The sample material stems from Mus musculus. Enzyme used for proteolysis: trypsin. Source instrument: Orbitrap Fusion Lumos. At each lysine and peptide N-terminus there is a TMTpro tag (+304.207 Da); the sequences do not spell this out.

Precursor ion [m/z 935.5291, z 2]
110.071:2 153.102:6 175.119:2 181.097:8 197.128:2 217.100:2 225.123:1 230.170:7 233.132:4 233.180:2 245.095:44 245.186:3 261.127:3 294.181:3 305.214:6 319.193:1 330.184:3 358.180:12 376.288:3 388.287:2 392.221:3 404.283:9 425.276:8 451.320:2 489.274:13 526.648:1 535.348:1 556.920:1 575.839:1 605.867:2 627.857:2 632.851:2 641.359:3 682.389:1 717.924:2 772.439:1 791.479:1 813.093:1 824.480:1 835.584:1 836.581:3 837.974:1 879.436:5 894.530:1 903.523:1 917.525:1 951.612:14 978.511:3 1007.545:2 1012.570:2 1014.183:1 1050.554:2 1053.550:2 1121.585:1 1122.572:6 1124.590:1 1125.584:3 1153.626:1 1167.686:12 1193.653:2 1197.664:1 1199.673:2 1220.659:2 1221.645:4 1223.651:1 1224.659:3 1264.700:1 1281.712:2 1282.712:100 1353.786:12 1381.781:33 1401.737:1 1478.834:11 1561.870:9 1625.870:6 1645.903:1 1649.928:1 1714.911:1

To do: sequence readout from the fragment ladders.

A precursor at m/z 935.5291 with charge 2+ means a neutral mass of 1869.044 Da.

y ladder from the C-terminus, baseline water + proton = 19.018:
y2 245.186: +226.168 = a gap consistent with L/I + L/I
y3 392.221: +147.035 = M(+15.99)
y4 489.274: +97.053 = P
The last y ion falls 1380.78 short of MH+, which corresponds to unidentified residues

b ladder as read from the N-terminus, with a proton (1.007) as the base:
b1 404.283: +403.276 = V with the terminal +304.21
b2 836.581: +432.298 = K(+304.21)
b3 951.612: +115.031 = D
b5 1167.686: +216.074 = a gap that fits C + L/I, or D + T, or E + S (order open)
b6 1282.712: +115.026 = D
b7 1381.781: +99.069 = V
b8 1478.834: +97.053 = P
b9 1625.870: +147.036 = M(+15.99)
Step from the final b ion to the whole peptide (MH+ - H2O): 226.17 = a gap consistent with L/I + L/I

So far the sequence reads VKD{216.074}DVPM[Oxidation]{226.168}, with masses in place of the unread parts.

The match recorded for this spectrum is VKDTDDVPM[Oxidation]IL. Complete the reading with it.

- TD: calculated 216.075, observed 216.074
- IL: calculated 226.168, observed 226.168
The whole peptide comes to 1869.041 Da, against 1869.044 measured.

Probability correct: 0.99
Identified fragments:
m/z 245.186: y2
m/z 392.221: y3
m/z 489.274: y4
m/z 404.283: b1
m/z 836.581: b2
m/z 951.612: b3
m/z 1167.686: b5
m/z 1282.712: b6
m/z 1381.781: b7
m/z 1478.834: b8
m/z 1625.870: b9
m/z 425.276: y4-CH4SO
m/z 575.839: b5-NH3²⁺
m/z 1264.700: b6-H2O
m/z 632.851: b6-H2O²⁺
m/z 682.389: b7-H2O²⁺
m/z 1561.870: b9-CH4SO
m/z 376.288: a1
m/z 1353.786: a7
m/z 903.523: precursor-CH4SO²⁺
m/z 197.128: internal-VP
m/z 217.100: internal-PM[Oxidation]-CO
m/z 233.132: internal-M[Oxidation]I-CO
m/z 245.095: internal-PM[Oxidation]
m/z 261.127: internal-M[Oxidation]I
m/z 358.180: internal-PM[Oxidation]I
m/z 305.214: intact tag